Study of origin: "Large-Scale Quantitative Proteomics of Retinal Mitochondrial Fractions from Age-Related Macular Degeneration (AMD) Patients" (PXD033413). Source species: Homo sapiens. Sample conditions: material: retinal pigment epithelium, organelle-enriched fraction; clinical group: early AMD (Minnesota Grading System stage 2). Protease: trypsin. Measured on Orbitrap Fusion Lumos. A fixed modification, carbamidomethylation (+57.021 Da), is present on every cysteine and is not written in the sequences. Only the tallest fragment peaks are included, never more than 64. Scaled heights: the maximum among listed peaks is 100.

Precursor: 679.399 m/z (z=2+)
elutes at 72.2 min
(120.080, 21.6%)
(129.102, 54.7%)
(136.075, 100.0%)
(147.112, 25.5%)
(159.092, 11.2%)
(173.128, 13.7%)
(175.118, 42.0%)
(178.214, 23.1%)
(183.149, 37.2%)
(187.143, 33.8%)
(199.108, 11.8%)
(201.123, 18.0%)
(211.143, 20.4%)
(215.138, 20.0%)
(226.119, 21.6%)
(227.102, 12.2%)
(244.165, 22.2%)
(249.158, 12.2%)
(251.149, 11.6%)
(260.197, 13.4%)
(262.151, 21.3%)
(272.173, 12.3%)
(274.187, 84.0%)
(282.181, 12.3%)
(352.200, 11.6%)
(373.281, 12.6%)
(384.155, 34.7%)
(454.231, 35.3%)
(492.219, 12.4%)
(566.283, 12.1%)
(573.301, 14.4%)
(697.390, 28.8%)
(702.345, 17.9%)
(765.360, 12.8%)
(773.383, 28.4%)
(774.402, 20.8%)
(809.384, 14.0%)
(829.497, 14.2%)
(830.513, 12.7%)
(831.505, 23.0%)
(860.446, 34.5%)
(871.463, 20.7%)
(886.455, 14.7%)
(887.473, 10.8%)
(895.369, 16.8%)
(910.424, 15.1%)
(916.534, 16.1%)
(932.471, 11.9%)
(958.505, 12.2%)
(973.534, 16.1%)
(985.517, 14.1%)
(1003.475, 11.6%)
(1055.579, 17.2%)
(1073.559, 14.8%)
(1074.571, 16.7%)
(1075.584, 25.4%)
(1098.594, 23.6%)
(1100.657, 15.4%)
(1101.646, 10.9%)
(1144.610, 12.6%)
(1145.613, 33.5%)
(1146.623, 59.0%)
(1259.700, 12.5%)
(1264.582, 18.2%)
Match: KEALESVEVLIK (confidence 90%)
Formula: C61H108N14O20
Cleavages seen: 6 of 11
Taxon: Homo sapiens
Measured neutral mass: 1356.783 Da
Identified fragments: y1 = 147.112 | y2 = 260.197 | y3 = 373.281 | y8 = 916.534 | y10 = 1100.657 | b8 = 886.455 | b9 = 985.517 | b10 = 1098.594 | y1-H2O = 129.102